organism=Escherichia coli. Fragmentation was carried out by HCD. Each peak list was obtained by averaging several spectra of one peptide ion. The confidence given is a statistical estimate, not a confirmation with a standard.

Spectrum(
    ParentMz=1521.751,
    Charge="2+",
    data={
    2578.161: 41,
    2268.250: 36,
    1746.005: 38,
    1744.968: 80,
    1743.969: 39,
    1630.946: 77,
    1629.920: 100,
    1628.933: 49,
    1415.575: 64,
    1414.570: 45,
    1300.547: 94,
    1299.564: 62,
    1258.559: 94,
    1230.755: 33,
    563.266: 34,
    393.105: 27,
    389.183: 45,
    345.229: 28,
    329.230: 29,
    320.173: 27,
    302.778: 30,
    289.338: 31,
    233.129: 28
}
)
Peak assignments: 1628.933 [y17], 1743.969 [y18 +D], 320.173 [b2 +YR], 563.266 [b4 +NE], 1299.564 [b10], 1414.570 [b11 +D], 1300.547 [b10 13C], 1415.575 [b11 13C], 1744.968 [y18 13C]
Ranked matches:
#1 YRNEIC(cam)SFNDDIQGTAAVTVGTLIAASR: 0.60